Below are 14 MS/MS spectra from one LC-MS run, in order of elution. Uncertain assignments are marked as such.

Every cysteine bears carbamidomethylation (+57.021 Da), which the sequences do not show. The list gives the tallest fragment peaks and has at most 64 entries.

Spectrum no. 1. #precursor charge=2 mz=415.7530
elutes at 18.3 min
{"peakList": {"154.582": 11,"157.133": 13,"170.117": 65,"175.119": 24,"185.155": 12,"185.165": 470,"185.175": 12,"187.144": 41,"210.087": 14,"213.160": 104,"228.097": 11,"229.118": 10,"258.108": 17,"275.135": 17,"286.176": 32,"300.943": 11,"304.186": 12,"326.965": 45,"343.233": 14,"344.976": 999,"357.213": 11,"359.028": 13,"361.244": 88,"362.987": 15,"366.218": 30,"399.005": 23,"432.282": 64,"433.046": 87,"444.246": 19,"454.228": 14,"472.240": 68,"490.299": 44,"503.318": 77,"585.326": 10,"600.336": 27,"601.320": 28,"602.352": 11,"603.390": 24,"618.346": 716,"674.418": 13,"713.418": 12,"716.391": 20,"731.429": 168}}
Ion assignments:
- a2, 185.17
- b2, 213.16
- LD internal, 229.12
- DAA internal, 258.11
- AK(+86.04) internal, 286.18
- y2-18, 343.23
- y6-18(2+), 357.21
- y2, 361.24
- y6(2+), 366.22
- y3, 432.28
- DAAK(+86.04) internal, 472.24
- y4, 503.32
- y5-18, 600.34
- y5-17, 601.32
- y5, 618.35
- y6-18, 713.42
- y6, 731.43
Proposed peptide: VLDAAK(+86.04)K
Posterior probability: 0.45
Alternatives: VIDAAK(+86.04)K, 0.45

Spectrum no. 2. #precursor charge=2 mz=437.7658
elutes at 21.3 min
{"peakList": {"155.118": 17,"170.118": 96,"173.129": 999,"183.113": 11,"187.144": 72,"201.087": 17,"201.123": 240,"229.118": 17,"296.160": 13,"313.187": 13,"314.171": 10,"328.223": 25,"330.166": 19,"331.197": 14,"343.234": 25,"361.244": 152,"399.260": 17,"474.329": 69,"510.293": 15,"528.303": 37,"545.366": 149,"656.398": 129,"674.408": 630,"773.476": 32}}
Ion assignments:
- a2, 173.13
- b2-18, 183.11
- EA internal, 201.09
- b2, 201.12
- VE internal, 229.12
- EAL-18 internal, 296.16
- EAL internal, 314.17
- LK(+86.04) internal, 328.22
- b3, 330.17
- y2-18, 343.23
- y2, 361.24
- ALK(+86.04) internal, 399.26
- y3, 474.33
- EALK(+86.04) internal, 528.30
- y4, 545.37
- y5-18, 656.40
- y5, 674.41
- y6, 773.48
Proposed peptide: TVEALK(+86.04)K
Posterior probability: 0.85
Alternatives: TVEALKK(+86.04), 0.05
Calculated monoisotopic mass: 873.5171 Da; Mass error: -0.1 ppm

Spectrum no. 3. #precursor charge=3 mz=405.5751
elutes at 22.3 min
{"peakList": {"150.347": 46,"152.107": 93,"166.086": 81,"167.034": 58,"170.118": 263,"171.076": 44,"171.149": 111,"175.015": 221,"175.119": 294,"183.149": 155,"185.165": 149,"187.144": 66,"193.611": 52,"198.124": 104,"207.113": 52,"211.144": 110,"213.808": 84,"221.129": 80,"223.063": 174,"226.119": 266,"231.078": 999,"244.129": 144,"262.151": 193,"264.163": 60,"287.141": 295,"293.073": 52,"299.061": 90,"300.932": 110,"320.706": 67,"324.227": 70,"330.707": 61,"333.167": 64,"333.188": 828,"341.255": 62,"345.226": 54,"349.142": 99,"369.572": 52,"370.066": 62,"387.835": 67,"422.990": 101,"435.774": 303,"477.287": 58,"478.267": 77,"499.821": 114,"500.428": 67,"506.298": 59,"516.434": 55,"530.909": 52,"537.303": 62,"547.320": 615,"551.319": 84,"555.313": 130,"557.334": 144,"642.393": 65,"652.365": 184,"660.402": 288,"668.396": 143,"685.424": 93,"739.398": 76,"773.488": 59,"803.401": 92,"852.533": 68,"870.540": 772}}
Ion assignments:
- y1, 175.12
- PL-28 internal, 183.15
- PL internal, 211.14
- DK internal, 244.13
- y2, 262.15
- PLL internal, 324.23
- y5(2+), 330.71
- y3, 333.19
- y7(2+), 435.77
- b8(2+), 477.29
- y8(2+), 499.82
- b5-18, 537.30
- y4, 547.32
- b5, 555.31
- y9(2+), 557.33
- y5-18, 642.39
- y5, 660.40
- b6, 668.40
- y6, 773.49
- y7-18, 852.53
- y7, 870.54
Proposed peptide: TDKPLLK(+86.04)ASR
Posterior probability: 0.90
Calculated monoisotopic mass: 1213.7030 Da; Mass error: +0.4 ppm

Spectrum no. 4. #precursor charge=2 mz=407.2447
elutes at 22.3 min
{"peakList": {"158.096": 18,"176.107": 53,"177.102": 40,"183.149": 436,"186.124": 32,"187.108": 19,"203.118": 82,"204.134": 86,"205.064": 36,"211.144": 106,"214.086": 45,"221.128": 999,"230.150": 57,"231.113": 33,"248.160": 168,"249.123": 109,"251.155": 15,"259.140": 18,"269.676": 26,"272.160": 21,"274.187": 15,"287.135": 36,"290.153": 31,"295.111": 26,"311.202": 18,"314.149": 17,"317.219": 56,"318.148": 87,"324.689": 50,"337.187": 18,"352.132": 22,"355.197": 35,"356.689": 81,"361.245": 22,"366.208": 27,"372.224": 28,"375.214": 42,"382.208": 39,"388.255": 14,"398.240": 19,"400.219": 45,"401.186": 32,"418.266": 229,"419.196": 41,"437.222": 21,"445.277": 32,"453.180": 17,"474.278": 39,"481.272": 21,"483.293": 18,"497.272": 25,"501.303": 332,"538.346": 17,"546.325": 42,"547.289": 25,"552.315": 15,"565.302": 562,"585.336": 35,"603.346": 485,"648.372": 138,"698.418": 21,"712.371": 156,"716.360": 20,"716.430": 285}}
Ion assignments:
- a2, 183.15
- y2-18, 186.12
- y2-17, 187.11
- y2, 204.13
- b2, 211.14
- LGT internal, 272.16
- GTGA internal, 287.14
- y3, 317.22
- y4, 388.26
- parent-18(2+), 398.24
- y5, 445.28
- b6, 497.27
- y6, 546.33
- y7-18, 585.34
- y7, 603.35
- y8-18, 698.42
- y8, 716.43
Proposed peptide: PLGTGALGK
Posterior probability: 0.99
Calculated monoisotopic mass: 812.4756 Da; Mass error: -0.9 ppm

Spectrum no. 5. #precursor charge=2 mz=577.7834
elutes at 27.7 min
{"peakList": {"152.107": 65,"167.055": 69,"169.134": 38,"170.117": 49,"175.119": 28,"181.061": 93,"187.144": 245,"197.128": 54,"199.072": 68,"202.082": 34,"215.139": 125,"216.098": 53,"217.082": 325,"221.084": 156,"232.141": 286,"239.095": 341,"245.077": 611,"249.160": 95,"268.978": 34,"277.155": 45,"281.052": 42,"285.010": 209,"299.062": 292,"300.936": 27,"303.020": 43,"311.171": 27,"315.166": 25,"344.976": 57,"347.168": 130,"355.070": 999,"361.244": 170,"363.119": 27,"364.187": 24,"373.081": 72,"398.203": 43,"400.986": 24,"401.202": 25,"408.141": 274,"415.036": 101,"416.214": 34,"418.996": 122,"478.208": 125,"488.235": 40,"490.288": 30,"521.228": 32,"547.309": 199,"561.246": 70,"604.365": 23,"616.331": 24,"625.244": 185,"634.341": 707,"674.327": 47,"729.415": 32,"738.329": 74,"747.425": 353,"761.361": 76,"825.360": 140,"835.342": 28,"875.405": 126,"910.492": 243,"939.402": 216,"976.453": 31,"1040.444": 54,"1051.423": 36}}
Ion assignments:
- a2, 217.08
- b2, 245.08
- y2, 361.24
- YLS internal, 364.19
- GEK(+86.04) internal, 401.20
- b3, 408.14
- SGEK(+86.04) internal, 488.24
- y3, 490.29
- b4, 521.23
- y4, 547.31
- y5-18, 616.33
- y5, 634.34
- y6-18, 729.42
- y6, 747.43
- y7, 910.49
Proposed peptide: DEYLSGEK(+86.04)K
Posterior probability: 0.55
Alternatives: DEYLSGEKK(+86.04), 0.35

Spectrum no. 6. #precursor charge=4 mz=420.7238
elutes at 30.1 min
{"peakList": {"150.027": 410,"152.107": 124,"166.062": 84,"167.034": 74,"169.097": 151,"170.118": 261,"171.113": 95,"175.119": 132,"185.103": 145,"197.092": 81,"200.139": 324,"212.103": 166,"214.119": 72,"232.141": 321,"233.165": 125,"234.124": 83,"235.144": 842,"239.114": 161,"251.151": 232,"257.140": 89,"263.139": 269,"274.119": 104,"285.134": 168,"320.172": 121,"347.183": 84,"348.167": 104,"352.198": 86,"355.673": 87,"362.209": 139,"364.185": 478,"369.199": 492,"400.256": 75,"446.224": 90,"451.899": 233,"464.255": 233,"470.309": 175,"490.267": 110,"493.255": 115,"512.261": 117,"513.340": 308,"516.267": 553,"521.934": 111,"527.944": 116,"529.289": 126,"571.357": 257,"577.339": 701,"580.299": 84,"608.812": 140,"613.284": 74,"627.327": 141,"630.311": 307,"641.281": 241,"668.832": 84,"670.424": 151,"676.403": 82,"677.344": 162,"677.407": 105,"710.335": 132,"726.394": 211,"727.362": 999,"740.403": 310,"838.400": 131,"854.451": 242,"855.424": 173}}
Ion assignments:
- y1, 175.12
- y3(2+), 185.10
- b2-17, 197.09
- b2, 214.12
- y2, 232.14
- y6-17(2+), 355.67
- y6(2+), 364.19
- y3, 369.20
- y10(3+), 451.90
- FK(+86.04)Q internal, 490.27
- NLHF internal, 512.26
- y4, 516.27
- y9(2+), 608.81
- y5-17, 613.28
- HFK(+86.04)Q internal, 627.33
- y5, 630.31
- y10-17(2+), 668.83
- y10(2+), 677.34
- y6-17, 710.34
- y6, 727.36
- y7-17, 838.40
- y7, 855.42
Proposed peptide: VNLHFK(+86.04)QPNFHGR
Posterior probability: 0.90
Calculated monoisotopic mass: 1678.8692 Da; Mass error: -1.8 ppm

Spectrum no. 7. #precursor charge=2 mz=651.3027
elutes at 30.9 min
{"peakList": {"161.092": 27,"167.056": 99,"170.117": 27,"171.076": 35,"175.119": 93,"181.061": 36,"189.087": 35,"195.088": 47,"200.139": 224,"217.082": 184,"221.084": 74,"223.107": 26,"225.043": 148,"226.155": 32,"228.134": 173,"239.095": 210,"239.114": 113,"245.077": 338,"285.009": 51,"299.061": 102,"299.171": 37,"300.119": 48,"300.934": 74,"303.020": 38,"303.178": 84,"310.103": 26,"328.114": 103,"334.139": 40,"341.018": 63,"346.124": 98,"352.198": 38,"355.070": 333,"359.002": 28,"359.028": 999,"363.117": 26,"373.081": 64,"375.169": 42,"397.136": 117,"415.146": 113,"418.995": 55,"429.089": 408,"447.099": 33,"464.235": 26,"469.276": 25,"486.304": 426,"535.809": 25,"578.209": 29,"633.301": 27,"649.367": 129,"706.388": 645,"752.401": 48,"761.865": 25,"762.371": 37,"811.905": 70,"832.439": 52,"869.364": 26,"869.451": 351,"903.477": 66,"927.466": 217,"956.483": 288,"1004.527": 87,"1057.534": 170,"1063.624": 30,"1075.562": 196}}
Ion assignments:
- y1, 175.12
- a2, 217.08
- b2, 245.08
- b3-18, 328.11
- b3, 346.12
- b4-18, 415.15
- y3-17, 469.28
- y3, 486.30
- b5-18, 578.21
- y4, 649.37
- y5, 706.39
- y6, 869.45
- y7, 956.48
- y8, 1057.53
Proposed peptide: DETSYGYPK(+86.04)R
Posterior probability: 0.90
Calculated monoisotopic mass: 1300.5935 Da; Mass error: -2.1 ppm

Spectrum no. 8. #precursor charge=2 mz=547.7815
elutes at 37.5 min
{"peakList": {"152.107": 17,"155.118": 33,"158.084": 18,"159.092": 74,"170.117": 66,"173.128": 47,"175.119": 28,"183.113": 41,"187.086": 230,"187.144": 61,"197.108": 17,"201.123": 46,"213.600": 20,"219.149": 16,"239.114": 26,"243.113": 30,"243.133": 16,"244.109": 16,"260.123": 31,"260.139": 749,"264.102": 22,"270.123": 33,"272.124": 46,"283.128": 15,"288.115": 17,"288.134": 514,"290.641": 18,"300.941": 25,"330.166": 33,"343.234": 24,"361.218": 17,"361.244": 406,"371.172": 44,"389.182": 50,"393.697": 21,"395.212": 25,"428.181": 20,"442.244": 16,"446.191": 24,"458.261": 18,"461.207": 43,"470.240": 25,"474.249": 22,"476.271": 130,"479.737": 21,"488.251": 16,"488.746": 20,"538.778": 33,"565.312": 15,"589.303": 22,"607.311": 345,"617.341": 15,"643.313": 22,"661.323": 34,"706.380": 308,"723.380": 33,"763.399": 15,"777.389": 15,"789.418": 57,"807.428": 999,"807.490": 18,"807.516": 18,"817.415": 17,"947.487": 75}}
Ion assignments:
- imm. W, 159.09
- TV-28 internal, 173.13
- TV-18 internal, 183.11
- TV internal, 201.12
- a2, 260.14
- b2-18, 270.12
- b2, 288.13
- DK(+86.04) internal, 330.17
- y2-18, 343.23
- y2, 361.24
- b3-18, 371.17
- b3, 389.18
- y6-18(2+), 395.21
- y3-18, 458.26
- MDK(+86.04) internal, 461.21
- b4-18, 470.24
- y3, 476.27
- b4, 488.25
- y7-17(2+), 488.75
- parent-18(2+), 538.78
- y4-18, 589.30
- y4, 607.31
- y5, 706.38
- y6-18, 789.42
- y6, 807.43
Proposed peptide: TWTVMDK(+86.04)K
Posterior probability: 0.90
Calculated monoisotopic mass: 1093.5478 Da; Mass error: +0.6 ppm

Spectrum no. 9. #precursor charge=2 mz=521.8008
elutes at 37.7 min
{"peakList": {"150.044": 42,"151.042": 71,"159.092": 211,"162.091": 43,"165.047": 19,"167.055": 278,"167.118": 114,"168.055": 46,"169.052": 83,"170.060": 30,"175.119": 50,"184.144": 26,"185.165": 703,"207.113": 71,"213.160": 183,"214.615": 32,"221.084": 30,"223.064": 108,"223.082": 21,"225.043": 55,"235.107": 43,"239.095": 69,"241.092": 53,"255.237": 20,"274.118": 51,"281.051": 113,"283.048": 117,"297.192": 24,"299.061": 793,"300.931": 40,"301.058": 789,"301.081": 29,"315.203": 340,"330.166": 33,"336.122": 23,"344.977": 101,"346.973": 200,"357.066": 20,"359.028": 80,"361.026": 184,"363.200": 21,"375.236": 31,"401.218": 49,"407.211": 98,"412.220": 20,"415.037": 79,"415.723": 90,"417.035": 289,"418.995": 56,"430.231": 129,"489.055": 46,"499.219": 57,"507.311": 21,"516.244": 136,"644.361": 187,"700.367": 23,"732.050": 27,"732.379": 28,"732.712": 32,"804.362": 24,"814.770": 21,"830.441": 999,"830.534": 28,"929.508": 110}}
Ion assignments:
- imm. W, 159.09
- a2, 185.17
- b2, 213.16
- y3-18, 297.19
- y3, 315.20
- y6-17(2+), 407.21
- y4-18, 412.22
- y6(2+), 415.72
- y4, 430.23
- WK(+86.04)D internal, 516.24
- y5, 644.36
- y6, 830.44
- y7, 929.51
Proposed peptide: LVWK(+86.04)DPAK
Posterior probability: 0.90
Calculated monoisotopic mass: 1041.5859 Da; Mass error: +1.1 ppm

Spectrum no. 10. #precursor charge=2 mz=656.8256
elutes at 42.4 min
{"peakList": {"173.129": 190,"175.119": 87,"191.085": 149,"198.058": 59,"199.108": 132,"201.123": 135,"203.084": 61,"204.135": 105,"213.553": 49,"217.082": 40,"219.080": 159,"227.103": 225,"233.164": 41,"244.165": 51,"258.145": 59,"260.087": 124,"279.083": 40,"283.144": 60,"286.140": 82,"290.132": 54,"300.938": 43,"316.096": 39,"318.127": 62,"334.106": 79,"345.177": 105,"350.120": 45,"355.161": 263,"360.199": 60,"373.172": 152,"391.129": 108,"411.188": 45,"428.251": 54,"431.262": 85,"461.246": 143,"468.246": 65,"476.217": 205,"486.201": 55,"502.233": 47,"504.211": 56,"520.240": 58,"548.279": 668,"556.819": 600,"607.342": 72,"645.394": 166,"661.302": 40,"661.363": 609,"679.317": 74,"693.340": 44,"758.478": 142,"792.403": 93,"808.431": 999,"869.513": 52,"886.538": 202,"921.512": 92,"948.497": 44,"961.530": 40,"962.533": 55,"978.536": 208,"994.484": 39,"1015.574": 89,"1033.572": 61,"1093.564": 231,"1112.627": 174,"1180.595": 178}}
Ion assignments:
- LS-28 internal, 173.13
- y1, 175.12
- a2, 191.09
- LS internal, 201.12
- b2, 219.08
- SDG internal, 260.09
- DGL internal, 286.14
- b3-18, 316.10
- b3, 334.11
- y3, 360.20
- SDGL internal, 373.17
- b4, 391.13
- GLFL internal, 431.26
- y4, 461.25
- a5, 476.22
- b5-18, 486.20
- b5, 504.21
- y5, 548.28
- y6, 661.36
- y7, 808.43
- y8, 921.51
- y9, 978.54
- y10, 1093.56
- y11, 1180.60
Proposed peptide: MSDGLFLSTANR at M+1
Posterior probability: 0.99
Calculated monoisotopic mass: 1310.6289 Da

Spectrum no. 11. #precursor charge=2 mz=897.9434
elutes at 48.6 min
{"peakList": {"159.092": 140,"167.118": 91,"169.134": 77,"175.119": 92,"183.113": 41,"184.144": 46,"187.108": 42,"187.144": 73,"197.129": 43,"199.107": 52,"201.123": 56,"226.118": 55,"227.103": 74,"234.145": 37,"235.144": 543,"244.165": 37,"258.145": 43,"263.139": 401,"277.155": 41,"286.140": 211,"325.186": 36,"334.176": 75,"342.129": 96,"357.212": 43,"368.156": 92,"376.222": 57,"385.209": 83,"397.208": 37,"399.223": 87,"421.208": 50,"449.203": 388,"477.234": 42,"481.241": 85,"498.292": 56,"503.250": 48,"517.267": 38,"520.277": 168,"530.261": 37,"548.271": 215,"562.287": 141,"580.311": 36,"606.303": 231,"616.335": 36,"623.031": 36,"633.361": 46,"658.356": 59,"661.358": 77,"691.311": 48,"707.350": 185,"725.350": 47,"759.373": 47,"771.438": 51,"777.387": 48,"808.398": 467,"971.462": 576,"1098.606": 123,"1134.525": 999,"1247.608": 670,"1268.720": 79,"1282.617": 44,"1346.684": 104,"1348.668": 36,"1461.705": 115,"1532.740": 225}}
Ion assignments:
- y1, 175.12
- a2, 235.14
- b2, 263.14
- IY internal, 277.16
- VAD internal, 286.14
- b3, 334.18
- VIY internal, 376.22
- VADV internal, 385.21
- ADVI internal, 399.22
- a4, 421.21
- b4, 449.20
- y7-18(2+), 477.23
- a5, 520.28
- b5-18, 530.26
- b5, 548.27
- y4, 606.30
- a6, 633.36
- b6, 661.36
- y5, 707.35
- y6, 808.40
- y7, 971.46
- y8, 1134.53
- y9, 1247.61
- y10, 1346.68
- y11, 1461.71
- y12, 1532.74
Proposed peptide: YVADVIYYTTGCK(+86.04)R
Posterior probability: 0.90
Calculated monoisotopic mass: 1793.8658 Da; Mass error: +3.6 ppm

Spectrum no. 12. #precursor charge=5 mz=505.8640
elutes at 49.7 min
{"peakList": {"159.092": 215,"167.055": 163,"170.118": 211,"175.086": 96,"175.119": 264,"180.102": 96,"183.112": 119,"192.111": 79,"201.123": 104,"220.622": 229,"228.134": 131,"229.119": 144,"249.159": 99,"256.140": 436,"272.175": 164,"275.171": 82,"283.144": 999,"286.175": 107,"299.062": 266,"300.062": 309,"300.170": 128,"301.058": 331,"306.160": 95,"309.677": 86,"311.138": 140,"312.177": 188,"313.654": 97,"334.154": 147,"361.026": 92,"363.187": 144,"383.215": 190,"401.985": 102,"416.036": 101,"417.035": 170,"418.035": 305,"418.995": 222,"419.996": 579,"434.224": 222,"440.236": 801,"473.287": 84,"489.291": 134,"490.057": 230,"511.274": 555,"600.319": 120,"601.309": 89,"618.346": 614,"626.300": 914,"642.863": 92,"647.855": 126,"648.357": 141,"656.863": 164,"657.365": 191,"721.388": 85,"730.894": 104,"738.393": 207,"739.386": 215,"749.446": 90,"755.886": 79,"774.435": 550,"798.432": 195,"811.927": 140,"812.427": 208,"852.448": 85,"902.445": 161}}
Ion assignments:
- imm. W, 159.09
- y1, 175.12
- LS-18 internal, 183.11
- y3(2+), 192.11
- LS internal, 201.12
- y4(2+), 220.62
- ID internal, 229.12
- y5(2+), 256.14
- WL-28 internal, 272.18
- a2, 283.14
- WL internal, 300.17
- FW-28 internal, 306.16
- b2, 311.14
- y2, 312.18
- y6(2+), 313.65
- FW internal, 334.15
- y3, 383.22
- y4, 440.24
- y5, 511.27
- y17(3+), 601.31
- y6, 626.30
- y7, 739.39
- b14(2+), 811.93
- b14(2+) M+1, 812.43
- y8, 902.45
Proposed peptide: YFWLLHGLSPHGTIYIDAGAHR at M+1
Posterior probability: 0.90
Calculated monoisotopic mass: 2523.2811 Da

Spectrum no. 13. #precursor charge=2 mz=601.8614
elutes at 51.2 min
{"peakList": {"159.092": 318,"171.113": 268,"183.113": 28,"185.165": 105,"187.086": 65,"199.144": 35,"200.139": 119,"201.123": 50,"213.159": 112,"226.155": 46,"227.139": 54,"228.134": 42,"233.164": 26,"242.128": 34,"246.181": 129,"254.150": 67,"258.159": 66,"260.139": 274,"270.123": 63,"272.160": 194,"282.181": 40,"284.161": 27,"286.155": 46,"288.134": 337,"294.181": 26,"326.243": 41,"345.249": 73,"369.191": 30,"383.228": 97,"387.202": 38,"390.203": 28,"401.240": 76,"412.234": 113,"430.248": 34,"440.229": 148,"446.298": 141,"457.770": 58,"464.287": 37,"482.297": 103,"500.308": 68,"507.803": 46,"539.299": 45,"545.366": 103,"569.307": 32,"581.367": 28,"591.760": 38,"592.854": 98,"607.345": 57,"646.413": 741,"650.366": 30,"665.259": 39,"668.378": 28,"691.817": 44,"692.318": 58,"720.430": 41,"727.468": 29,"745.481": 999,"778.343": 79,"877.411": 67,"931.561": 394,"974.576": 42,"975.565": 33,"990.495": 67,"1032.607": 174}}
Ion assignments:
- imm. W, 159.09
- b2, 171.11
- VT-18 internal, 183.11
- VV internal, 199.14
- VT internal, 201.12
- y2, 246.18
- b3-18, 254.15
- WV-28 internal, 258.16
- TW-28 internal, 260.14
- TW-18 internal, 270.12
- b3, 272.16
- WV internal, 286.16
- TW internal, 288.13
- y3, 345.25
- TWV-18 internal, 369.19
- TWV internal, 387.20
- VTVT internal, 401.24
- b4-18, 440.23
- y4, 446.30
- y8-17(2+), 457.77
- y9-18(2+), 507.80
- b5-18, 539.30
- y5, 545.37
- parent-18(2+), 592.85
- y6, 646.41
- y7-18, 727.47
- y7, 745.48
- y8, 931.56
- y9, 1032.61
Proposed peptide: GLTWVTVTVVK
Posterior probability: 0.99
Calculated monoisotopic mass: 1201.7071 Da; Mass error: +1.0 ppm

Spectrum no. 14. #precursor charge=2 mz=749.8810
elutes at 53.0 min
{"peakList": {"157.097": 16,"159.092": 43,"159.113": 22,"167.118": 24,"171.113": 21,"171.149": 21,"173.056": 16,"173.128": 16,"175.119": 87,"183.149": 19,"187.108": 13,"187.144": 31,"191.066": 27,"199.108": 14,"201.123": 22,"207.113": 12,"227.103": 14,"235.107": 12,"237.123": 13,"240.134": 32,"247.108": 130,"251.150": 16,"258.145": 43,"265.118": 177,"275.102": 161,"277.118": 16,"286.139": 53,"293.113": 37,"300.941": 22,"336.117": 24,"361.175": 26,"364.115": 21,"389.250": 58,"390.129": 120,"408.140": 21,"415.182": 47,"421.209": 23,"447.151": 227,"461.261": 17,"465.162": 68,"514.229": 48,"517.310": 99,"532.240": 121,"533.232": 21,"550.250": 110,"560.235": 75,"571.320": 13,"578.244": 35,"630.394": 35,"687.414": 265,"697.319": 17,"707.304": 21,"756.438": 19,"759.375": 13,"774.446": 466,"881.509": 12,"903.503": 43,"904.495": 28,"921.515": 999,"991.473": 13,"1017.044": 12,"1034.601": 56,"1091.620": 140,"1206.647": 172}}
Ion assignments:
- GI internal, 171.11
- DG internal, 173.06
- y1, 175.12
- FS-28 internal, 207.11
- FS internal, 235.11
- SGL-18 internal, 240.13
- SGL internal, 258.15
- a2, 265.12
- b2-18, 275.10
- DGI internal, 286.14
- b2, 293.11
- YDG internal, 336.12
- y2, 389.25
- b3-18, 390.13
- b3, 408.14
- b4-18, 447.15
- y7(2+), 461.26
- b4, 465.16
- y3, 517.31
- a5, 550.25
- b5-18, 560.24
- b5, 578.24
- y4, 630.39
- y5, 687.41
- b6-18, 707.30
- y6-18, 756.44
- y6, 774.45
- y7-18, 903.50
- y7-17, 904.50
- y7, 921.52
- y8, 1034.60
- y9, 1091.62
- y10, 1206.65
Proposed peptide: EYDGIFSGLQK(+86.04)R
Posterior probability: 0.90
Calculated monoisotopic mass: 1497.7464 Da; Mass error: +0.7 ppm

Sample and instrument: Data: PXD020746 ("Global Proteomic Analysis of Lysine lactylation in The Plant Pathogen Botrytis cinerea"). Proteome-wide survey of lysine lactylation in the necrotrophic plant pathogen Botrytis cinerea. Mycelial proteins from a pooled set of cultures were digested, lactylated peptides were enriched with a pan anti-lactyllysine antibody and identified by LC-MS/MS; there is no comparison between conditions. The sample: organism: Botrytis cinerea; strain: B05.10; material: mycelium; genotype: wild type; medium: YEPD; extract: anti-lactyllysine enriched tryptic peptides. Digestion was done with trypsin. Which instrument and fragmentation? Q Exactive HF and HCD.